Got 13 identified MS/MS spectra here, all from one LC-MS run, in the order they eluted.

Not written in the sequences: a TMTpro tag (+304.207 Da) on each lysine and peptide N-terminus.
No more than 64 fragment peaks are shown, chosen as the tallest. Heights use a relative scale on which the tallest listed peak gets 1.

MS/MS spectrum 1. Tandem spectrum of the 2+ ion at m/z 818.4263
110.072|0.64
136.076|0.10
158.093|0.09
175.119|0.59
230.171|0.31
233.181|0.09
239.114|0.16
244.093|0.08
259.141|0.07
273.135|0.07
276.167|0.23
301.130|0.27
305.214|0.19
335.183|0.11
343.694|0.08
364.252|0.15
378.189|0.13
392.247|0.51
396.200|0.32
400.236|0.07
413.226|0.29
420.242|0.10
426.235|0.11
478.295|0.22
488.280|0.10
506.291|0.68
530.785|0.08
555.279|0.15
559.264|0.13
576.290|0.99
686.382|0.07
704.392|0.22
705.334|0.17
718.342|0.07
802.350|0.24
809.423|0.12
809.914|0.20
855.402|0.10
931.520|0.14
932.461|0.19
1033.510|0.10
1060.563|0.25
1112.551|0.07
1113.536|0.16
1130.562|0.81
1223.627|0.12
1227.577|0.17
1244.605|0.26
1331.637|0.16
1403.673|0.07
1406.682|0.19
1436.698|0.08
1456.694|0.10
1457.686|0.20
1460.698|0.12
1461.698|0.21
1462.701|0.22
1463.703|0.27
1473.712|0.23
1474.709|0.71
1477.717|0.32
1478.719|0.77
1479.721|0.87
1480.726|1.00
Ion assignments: 110.072 [immonium H], 136.076 [immonium Y], 158.093 [y1-17], 175.119 [y1], 239.114 [int(HT)], 244.093 [int(NE)], 259.141 [y2-17], 273.135 [int(YH-28)], 276.167 [y2], 301.130 [int(YH)], 305.214 [intact tag], 364.252 [a1], 392.247 [b1], 396.200 [y3-17], 413.226 [y3], 426.235 [int(NPTL)], 478.295 [a2], 488.280 [b2-18], 506.291 [b2], 555.279 [int(PTLNE)], 559.264 [y4-17], 576.290 [y4], 686.382 [b4-18], 704.392 [b4], 705.334 [y5], 718.342 [int(PTLNEY)], 802.350 [y6-17], 809.423 [p-18(2+)], 809.914 [p-17(2+)], 931.520 [b6], 932.461 [y7], 1033.510 [y8], 1060.563 [b7], 1112.551 [y9-18], 1113.536 [y9-17], 1130.562 [y9], 1223.627 [b8], 1227.577 [y10-17], 1244.605 [y10]
Proposed peptides:
* SNPTLNEYHTR | 99%
Calculated monoisotopic mass: 1634.8337 Da | Matched intensity: 59% | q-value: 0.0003 | Species: Mus musculus

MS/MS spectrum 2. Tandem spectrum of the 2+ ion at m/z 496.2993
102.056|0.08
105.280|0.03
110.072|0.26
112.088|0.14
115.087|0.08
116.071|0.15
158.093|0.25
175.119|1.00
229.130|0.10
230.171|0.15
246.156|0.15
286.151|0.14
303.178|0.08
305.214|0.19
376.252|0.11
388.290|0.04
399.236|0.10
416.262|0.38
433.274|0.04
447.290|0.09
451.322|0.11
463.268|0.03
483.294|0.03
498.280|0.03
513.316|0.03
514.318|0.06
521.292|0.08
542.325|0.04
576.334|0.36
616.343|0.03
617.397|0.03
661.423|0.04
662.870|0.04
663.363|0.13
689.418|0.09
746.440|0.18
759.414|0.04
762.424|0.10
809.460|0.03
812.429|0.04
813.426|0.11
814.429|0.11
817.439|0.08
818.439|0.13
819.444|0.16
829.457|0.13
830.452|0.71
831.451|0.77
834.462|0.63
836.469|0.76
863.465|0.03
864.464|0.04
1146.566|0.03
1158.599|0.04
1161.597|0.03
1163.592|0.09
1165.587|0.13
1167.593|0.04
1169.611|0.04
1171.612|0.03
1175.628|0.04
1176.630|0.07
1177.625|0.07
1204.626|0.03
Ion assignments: 102.056 [immonium E], 112.088 [immonium R-17], 158.093 [y1-17], 175.119 [y1], 229.130 [y2-17], 246.156 [y2], 286.151 [y3-17], 303.178 [y3], 305.214 [intact tag], 376.252 [b1], 399.236 [y4-17], 416.262 [y4], 447.290 [b2], 576.334 [b3], 616.343 [y6], 661.423 [a4], 689.418 [b4], 746.440 [b5]
Proposed peptides:
* AAELGAR | 99%
Calculated monoisotopic mass: 990.5783 Da | Matched intensity: 37% | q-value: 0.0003 | Species: Mus musculus

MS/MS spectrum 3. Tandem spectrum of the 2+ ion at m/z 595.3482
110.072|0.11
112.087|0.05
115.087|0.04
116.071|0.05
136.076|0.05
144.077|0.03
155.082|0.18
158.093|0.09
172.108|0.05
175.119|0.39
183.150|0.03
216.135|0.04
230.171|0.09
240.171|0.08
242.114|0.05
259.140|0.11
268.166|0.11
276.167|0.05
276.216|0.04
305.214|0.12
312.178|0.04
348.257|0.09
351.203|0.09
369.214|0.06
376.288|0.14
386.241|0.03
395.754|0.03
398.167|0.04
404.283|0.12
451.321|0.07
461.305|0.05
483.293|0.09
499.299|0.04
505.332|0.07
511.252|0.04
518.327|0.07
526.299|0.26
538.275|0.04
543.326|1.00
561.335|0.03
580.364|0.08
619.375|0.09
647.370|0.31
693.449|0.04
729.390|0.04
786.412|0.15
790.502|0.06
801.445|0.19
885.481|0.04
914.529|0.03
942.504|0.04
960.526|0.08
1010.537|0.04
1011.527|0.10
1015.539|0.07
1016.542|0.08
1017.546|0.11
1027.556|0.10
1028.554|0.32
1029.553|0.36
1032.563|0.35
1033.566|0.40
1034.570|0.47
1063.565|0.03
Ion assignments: 112.087 [immonium R-17], 158.093 [y1-17], 175.119 [y1], 259.140 [y2-17], 268.166 [int(PGI)], 276.167 [y2], 305.214 [intact tag], 369.214 [int(PGIT)], 376.288 [a1], 404.283 [b1], 461.305 [b2], 518.327 [b3], 526.299 [y5-17], 543.326 [y5], 619.375 [a4], 647.370 [b4], 729.390 [y7], 786.412 [y8], 801.445 [b6], 914.529 [b7]
Proposed peptides:
* VGGEPGITR | 99%
Calculated monoisotopic mass: 1188.6787 Da | Matched intensity: 44% | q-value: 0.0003 | Species: Mus musculus

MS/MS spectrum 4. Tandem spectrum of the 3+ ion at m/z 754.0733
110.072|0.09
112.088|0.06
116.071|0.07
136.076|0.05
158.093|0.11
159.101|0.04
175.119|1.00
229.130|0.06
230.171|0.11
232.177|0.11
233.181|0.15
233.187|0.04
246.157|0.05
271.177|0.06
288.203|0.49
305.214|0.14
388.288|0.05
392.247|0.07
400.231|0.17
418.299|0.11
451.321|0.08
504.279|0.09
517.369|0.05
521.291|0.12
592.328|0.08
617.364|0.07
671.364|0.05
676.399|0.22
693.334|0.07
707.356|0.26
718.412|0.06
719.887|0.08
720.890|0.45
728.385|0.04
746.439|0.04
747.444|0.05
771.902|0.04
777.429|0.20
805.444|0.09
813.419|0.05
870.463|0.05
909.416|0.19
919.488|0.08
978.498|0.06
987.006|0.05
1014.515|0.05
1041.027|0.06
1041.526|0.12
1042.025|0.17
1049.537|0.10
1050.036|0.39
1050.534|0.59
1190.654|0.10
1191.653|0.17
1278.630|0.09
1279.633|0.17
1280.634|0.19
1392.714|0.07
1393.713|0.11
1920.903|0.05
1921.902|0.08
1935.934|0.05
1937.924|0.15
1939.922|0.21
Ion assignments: 112.088 [immonium R-17], 158.093 [y1-17], 175.119 [y1], 271.177 [y2-17], 288.203 [y2], 305.214 [intact tag], 392.247 [b1], 504.279 [y4], 521.291 [b2], 592.328 [b3], 617.364 [y5], 671.364 [b7(2+)], 676.399 [y9(2+)], 707.356 [b4], 718.412 [y6], 728.385 [b8(2+)], 771.902 [b9(2+)], 777.429 [y11(2+)], 805.444 [y7], 813.419 [b10-18(2+)], 870.463 [y13(2+)], 909.416 [b6], 919.488 [y8], 978.498 [b13-17(2+)], 987.006 [b13(2+)]
Proposed peptides:
* SEADSDKNSTISELR | 99%
Calculated monoisotopic mass: 2259.1840 Da | Matched intensity: 44% | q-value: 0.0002 | Species: Mus musculus

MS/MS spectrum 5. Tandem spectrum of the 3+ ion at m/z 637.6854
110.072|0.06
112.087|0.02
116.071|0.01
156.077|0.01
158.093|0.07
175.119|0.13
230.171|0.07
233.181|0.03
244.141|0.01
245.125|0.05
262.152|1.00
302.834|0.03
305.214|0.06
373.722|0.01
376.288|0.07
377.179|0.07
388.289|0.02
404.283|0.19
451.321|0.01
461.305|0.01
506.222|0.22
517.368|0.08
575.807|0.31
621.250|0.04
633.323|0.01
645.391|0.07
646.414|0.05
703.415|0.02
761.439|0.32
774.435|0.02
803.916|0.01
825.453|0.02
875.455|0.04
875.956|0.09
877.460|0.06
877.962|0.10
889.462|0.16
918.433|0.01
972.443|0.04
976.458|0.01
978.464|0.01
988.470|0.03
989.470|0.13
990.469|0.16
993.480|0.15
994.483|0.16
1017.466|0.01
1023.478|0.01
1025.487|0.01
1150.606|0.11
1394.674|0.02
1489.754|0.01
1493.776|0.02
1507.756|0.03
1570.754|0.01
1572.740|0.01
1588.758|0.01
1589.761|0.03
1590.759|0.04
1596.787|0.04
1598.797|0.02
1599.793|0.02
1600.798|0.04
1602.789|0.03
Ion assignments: 112.087 [immonium R-17], 158.093 [y1-17], 175.119 [y1], 244.141 [y2-18], 245.125 [y2-17], 262.152 [y2], 305.214 [intact tag], 376.288 [a1], 377.179 [y3], 404.283 [b1], 506.222 [y4], 517.368 [b2], 575.807 [y7(2+)], 621.250 [y5], 633.323 [y8(2+)], 645.391 [int(DPK)], 646.414 [b3], 703.415 [b7(2+)], 761.439 [b4], 774.435 [int(EDPK)], 825.453 [b9(2+)], 889.462 [int(PKDED)], 1150.606 [y7], 1394.674 [y9], 1489.754 [y10-18], 1507.756 [y10]
Proposed peptides:
* VIEDPKDEDSR | 99%
Calculated monoisotopic mass: 1910.0242 Da | Matched intensity: 67% | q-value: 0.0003 | Species: Mus musculus

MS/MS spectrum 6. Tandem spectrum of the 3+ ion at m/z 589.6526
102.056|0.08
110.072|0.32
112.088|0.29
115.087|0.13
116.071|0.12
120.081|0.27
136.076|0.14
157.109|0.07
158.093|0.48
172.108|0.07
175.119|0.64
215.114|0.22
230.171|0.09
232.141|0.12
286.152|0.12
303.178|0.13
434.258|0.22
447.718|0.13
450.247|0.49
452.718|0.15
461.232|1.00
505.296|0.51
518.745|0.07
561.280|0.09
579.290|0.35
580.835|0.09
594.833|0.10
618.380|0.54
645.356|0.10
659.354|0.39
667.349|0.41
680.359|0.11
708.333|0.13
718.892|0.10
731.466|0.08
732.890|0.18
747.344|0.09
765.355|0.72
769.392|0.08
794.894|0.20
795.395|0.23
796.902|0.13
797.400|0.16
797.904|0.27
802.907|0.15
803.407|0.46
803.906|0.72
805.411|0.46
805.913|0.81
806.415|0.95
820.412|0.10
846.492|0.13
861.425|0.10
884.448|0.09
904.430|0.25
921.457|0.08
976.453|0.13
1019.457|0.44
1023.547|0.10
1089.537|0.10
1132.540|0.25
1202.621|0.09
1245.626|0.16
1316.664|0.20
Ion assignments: 102.056 [immonium E], 112.088 [immonium R-17], 120.081 [immonium F], 157.109 [y1-18], 158.093 [y1-17], 175.119 [y1], 215.114 [y2-17], 232.141 [y2], 286.152 [y3-17], 303.178 [y3], 434.258 [b1], 450.247 [y4], 452.718 [y8-17(2+)], 461.232 [y8(2+)], 505.296 [b2], 518.745 [y9(2+)], 561.280 [y5-18], 579.290 [y5], 594.833 [b8(2+)], 618.380 [b3], 659.354 [b9(2+)], 667.349 [y12(2+)], 708.333 [y6], 731.466 [b4], 732.890 [b10(2+)], 747.344 [y7-18], 765.355 [y7], 846.492 [b5], 904.430 [y8-17], 921.457 [y8], 1019.457 [y9-17], 1132.540 [y10-17], 1245.626 [y11-17], 1316.664 [y12-17]
Proposed peptides:
* EALIDRGEEFAGR | 99%
Calculated monoisotopic mass: 1765.9284 Da | Matched intensity: 58% | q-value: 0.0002 | Species: Mus musculus

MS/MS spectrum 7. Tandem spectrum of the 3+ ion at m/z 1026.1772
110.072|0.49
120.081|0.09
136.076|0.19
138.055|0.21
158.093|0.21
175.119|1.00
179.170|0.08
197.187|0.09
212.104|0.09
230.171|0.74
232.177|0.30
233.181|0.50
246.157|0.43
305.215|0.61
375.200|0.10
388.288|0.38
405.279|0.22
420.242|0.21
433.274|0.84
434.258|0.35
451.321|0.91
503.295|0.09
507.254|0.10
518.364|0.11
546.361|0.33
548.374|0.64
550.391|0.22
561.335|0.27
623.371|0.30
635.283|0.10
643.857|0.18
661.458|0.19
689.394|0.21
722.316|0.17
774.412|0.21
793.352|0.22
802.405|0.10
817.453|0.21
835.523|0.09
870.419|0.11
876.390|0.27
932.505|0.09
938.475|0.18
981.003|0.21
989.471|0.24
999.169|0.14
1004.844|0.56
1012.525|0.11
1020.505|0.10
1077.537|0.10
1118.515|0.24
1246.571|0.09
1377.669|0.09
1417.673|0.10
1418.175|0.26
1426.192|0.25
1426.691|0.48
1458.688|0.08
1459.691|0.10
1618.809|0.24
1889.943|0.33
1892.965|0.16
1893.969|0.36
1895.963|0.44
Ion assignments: 158.093 [y1-17], 175.119 [y1], 246.157 [y2], 305.215 [intact tag], 375.200 [y3], 405.279 [a1], 433.274 [b1], 561.335 [b2], 635.283 [y5], 689.394 [b3], 722.316 [y6], 793.352 [y7], 817.453 [b4], 876.390 [y8-64], 989.471 [y9-64], 1004.844 [p-64(3+)], 1012.525 [b11(2+)], 1020.505 [p-17(3+)], 1077.537 [b6], 1118.515 [y10-64], 1246.571 [y11-64]
Proposed peptides:
* QQQQMEQEKQELM[Oxidation]ASMEEAR | 98%
Calculated monoisotopic mass: 3075.4921 Da | Matched intensity: 37% | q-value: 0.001 | Species: Mus musculus

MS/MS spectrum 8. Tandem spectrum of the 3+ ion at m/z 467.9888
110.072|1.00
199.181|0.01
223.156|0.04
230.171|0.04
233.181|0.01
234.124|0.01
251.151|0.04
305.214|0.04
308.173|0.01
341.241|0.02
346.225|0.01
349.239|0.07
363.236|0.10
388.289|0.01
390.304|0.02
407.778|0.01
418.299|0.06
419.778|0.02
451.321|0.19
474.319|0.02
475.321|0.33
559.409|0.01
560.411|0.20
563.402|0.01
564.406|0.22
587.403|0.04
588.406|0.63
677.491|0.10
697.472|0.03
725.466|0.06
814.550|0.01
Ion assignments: 110.072 [immonium H], 223.156 [int(LH-28)], 251.151 [int(LH)], 305.214 [intact tag], 308.173 [int(GLH)], 363.236 [b4(2+)], 390.304 [a1], 407.778 [y4(2+)], 418.299 [b1], 419.778 [b5(2+)], 451.321 [y1], 475.321 [b2], 560.411 [a3], 564.406 [y2], 588.406 [b3], 677.491 [y3], 697.472 [a4], 725.466 [b4], 814.550 [y4]
Proposed peptides:
* LGLHLLK | 99%
Calculated monoisotopic mass: 1400.9365 Da | Matched intensity: 92% | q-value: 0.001 | Species: Mus musculus

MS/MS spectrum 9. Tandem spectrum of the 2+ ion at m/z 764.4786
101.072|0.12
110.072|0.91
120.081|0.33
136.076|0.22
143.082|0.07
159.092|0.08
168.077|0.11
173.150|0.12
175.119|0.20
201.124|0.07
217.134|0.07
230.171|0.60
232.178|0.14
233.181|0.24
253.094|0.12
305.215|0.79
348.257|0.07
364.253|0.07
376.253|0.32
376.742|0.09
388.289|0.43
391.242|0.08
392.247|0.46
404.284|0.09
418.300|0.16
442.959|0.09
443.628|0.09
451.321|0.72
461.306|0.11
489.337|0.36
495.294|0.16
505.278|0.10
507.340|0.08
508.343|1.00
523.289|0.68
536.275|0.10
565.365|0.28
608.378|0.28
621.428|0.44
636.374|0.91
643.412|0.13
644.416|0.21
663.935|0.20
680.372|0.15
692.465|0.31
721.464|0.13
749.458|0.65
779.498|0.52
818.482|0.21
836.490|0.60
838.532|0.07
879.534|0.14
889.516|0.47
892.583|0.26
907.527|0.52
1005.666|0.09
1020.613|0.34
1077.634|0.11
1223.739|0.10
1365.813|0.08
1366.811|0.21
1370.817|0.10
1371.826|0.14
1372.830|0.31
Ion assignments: 201.124 [int(LS)], 305.215 [intact tag], 364.253 [a1], 392.247 [b1], 451.321 [y1], 495.294 [a2], 505.278 [b2-18], 508.343 [y2], 523.289 [b2], 608.378 [a3], 621.428 [y3], 636.374 [b3], 692.465 [y4], 721.464 [a4], 749.458 [b4], 779.498 [y5], 818.482 [b5-18], 836.490 [b5], 879.534 [a6], 889.516 [b6-18], 892.583 [y6], 907.527 [b6], 1005.666 [y7], 1020.613 [b7], 1077.634 [b8]
Proposed peptides:
* SMLLSAIGK | 99%
Calculated monoisotopic mass: 1526.9351 Da | Matched intensity: 58% | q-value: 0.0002 | Species: Mus musculus

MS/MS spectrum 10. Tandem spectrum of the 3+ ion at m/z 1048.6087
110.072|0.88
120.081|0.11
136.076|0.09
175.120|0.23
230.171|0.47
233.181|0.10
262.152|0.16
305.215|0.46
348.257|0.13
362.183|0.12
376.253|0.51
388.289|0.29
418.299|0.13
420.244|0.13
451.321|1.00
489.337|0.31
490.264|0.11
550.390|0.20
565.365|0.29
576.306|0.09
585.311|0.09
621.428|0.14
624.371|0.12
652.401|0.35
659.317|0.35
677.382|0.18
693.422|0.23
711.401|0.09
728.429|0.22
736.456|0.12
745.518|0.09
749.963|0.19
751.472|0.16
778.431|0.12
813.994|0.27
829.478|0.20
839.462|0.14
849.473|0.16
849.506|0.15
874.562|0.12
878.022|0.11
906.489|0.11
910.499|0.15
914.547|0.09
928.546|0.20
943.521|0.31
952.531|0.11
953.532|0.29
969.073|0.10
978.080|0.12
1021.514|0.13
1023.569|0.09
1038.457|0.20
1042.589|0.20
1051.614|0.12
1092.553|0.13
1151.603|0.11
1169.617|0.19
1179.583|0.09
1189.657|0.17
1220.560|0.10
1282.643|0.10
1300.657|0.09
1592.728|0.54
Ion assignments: 120.081 [immonium F], 136.076 [immonium Y], 305.215 [intact tag], 348.257 [a1], 376.253 [b1], 451.321 [y1], 489.337 [b2], 565.365 [y2], 652.401 [b3], 693.422 [b7(2+)], 711.401 [y3-17], 728.429 [y3], 749.963 [b8(2+)], 751.472 [b4], 813.994 [b9(2+)], 829.478 [y4], 849.506 [b10(2+)], 878.022 [b11(2+)], 928.546 [b12(2+)], 943.521 [y5], 953.532 [b6], 969.073 [b13-18(2+)], 978.080 [b13(2+)], 1042.589 [y6], 1051.614 [b14(2+)], 1189.657 [y7]
Proposed peptides:
* ALYVSDKLQAGTVFVNTYNK | 99%
Calculated monoisotopic mass: 3142.7848 Da | Matched intensity: 49% | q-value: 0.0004 | Species: Mus musculus

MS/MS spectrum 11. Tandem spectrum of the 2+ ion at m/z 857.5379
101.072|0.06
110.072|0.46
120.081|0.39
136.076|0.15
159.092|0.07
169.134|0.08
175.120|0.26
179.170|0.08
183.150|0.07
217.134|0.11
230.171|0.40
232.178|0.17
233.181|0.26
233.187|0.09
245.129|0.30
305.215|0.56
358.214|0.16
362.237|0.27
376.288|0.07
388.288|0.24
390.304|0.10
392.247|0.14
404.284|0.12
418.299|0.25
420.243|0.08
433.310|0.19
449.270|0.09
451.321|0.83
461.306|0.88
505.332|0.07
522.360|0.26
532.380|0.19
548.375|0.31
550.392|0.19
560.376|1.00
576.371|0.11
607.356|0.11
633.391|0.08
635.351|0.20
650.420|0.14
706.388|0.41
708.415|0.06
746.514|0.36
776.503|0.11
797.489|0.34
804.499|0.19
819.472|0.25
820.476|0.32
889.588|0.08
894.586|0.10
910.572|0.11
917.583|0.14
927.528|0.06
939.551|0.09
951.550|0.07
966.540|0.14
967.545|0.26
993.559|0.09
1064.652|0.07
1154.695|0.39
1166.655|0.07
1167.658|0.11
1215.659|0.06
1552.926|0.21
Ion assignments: 101.072 [immonium Q], 120.081 [immonium F], 217.134 [int(PF-28)], 245.129 [int(PF)], 305.215 [intact tag], 358.214 [int(PFI)], 362.237 [b1], 433.310 [a2], 451.321 [y1], 461.306 [b2], 505.332 [y2-17], 522.360 [y2], 532.380 [a3], 560.376 [b3], 633.391 [y3-17], 650.420 [y3], 776.503 [a5], 797.489 [y4], 804.499 [b5], 889.588 [a6], 910.572 [y5], 917.583 [b6], 1064.652 [b7], 1154.695 [y7]
Proposed peptides:
* GVVPFIFQAK | 99%
Calculated monoisotopic mass: 1713.0475 Da | Matched intensity: 51% | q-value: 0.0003 | Species: Mus musculus
Further peaks fit a co-eluting peptide: SGWALFPVVK, charge 2, m/z 856.53; its peaks: 449.270 [b2], 550.392 [y2], 635.351 [b3], 706.388 [b4], 746.514 [y4], 819.472 [b5], 966.540 [b6]

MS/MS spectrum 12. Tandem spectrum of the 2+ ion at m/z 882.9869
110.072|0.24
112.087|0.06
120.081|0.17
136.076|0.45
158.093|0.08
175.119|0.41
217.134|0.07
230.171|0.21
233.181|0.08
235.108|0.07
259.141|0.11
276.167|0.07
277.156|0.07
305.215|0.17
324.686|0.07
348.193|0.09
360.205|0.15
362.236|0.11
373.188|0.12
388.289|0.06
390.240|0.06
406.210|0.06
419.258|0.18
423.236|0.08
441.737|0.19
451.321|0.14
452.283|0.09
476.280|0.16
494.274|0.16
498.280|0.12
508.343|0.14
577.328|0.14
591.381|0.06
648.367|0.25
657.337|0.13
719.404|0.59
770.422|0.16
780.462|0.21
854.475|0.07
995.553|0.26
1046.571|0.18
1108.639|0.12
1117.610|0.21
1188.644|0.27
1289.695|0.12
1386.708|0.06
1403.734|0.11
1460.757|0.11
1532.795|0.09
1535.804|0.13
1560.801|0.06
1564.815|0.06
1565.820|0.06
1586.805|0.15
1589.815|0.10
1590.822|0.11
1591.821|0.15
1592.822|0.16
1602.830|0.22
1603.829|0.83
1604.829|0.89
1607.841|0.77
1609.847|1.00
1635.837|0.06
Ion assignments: 112.087 [immonium R-17], 120.081 [immonium F], 136.076 [immonium Y], 158.093 [y1-17], 175.119 [y1], 259.141 [y2-17], 276.167 [y2], 305.215 [intact tag], 348.193 [int(AYL)], 362.236 [b1], 390.240 [int(YLL)], 406.210 [y3-17], 423.236 [y3], 476.280 [b2], 494.274 [y4], 577.328 [b3], 648.367 [b4], 657.337 [y5], 719.404 [b5], 770.422 [y6], 995.553 [b7], 1046.571 [y8], 1108.639 [b8], 1117.610 [y9], 1188.644 [y10], 1289.695 [y11], 1386.708 [y12-17], 1403.734 [y12]
Proposed peptides:
* GNTAAYLLYAFTR | 99%
Calculated monoisotopic mass: 1763.9531 Da | Matched intensity: 40% | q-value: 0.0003 | Species: Mus musculus

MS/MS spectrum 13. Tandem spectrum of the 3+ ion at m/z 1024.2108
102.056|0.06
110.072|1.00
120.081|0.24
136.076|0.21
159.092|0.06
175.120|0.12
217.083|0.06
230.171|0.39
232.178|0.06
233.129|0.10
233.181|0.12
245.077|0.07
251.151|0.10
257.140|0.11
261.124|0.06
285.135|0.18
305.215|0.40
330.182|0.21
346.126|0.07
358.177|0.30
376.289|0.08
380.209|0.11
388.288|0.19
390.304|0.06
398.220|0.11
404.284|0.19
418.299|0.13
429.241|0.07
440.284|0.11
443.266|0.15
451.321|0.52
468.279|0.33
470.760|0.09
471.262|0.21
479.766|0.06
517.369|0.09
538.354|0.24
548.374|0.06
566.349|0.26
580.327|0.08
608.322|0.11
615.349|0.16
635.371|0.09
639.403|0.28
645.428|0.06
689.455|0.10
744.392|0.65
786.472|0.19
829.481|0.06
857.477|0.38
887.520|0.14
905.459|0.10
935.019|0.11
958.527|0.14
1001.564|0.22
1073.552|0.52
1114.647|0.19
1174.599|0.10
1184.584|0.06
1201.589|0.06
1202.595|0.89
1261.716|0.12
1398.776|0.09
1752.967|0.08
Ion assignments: 102.056 [immonium E], 110.072 [immonium H], 120.081 [immonium F], 136.076 [immonium Y], 217.083 [int(TD)], 233.129 [int(PY-28)], 245.077 [int(DE)], 251.151 [int(IH)], 257.140 [int(HF-28)], 261.124 [int(PY)], 285.135 [int(HF)], 305.215 [intact tag], 346.126 [int(TDE)], 358.177 [int(PPY)], 398.220 [int(IHF)], 440.284 [a1], 451.321 [y1], 468.279 [b1], 471.262 [int(PPYI)], 538.354 [y2], 608.322 [int(PPYIH)], 615.349 [b2], 639.403 [y3], 744.392 [b3], 786.472 [y4], 829.481 [a4], 857.477 [b4], 887.520 [y5], 905.459 [b12(2+)], 935.019 [y13(2+)], 958.527 [b5], 1001.564 [y6], 1073.552 [b6], 1114.647 [y7], 1174.599 [a7], 1184.584 [b7-18], 1202.595 [b7], 1261.716 [y8], 1398.776 [y9]
Proposed peptides:
* YFEITDEPPYIHFLNTFTSK | 99%
Calculated monoisotopic mass: 3069.5985 Da | Matched intensity: 75% | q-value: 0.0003 | Species: Mus musculus

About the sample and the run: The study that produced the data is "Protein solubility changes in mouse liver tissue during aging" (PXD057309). The sample is from Mus musculus. The study examines how protein solubility changes in mouse liver with age, profiling soluble and insoluble (insolubilome) protein fractions. Liver tissue fractions from mice of different ages were TMT 18-plex labelled, pooled and fractionated, so each run holds all conditions. Recorded for this sample: run type: fraction series; material: liver; fraction: 22. For digestion, trypsin was used. Data were collected with HCD fragmentation on Orbitrap Exploris 480.